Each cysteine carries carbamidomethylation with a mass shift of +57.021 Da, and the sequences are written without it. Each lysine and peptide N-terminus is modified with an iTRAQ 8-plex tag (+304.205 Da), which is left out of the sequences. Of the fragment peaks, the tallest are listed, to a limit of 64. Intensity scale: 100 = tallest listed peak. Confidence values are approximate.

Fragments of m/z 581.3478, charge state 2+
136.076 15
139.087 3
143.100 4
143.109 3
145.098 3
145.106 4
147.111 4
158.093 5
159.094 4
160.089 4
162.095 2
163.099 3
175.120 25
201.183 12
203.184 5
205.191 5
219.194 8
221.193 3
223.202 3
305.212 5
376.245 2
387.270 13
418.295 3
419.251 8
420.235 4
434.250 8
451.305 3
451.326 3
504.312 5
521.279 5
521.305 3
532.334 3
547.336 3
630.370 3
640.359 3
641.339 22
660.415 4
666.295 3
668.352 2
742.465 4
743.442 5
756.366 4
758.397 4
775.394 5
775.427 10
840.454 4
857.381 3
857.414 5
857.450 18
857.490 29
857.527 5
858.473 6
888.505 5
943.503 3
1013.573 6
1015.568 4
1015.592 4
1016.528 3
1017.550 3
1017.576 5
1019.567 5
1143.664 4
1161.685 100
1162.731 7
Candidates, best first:
- NLQDLVR - confident, 98%
Mods: only the fixed ones; Calculated monoisotopic mass: 1160.6820 Da; Precursor mass error: -0.8 ppm; Intensity explained: 39%; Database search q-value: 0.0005; Organism: Felis catus
Fragment matches: precursor 1161.69; y1 175.12; y3 387.27; b4 775.43; b1 419.25; y6 743.44; tag ion 305.21; y1-NH3 158.09; b5 888.51; b4-NH3 758.40; b2 532.33; y5 630.37

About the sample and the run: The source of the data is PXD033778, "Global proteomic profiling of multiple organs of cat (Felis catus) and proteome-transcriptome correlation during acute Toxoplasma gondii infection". The sample under study is from Felis catus. Sample conditions: time: 7 days post-infection. Peptides were generated by digestion with trypsin. Spectra were acquired on TripleTOF 5600.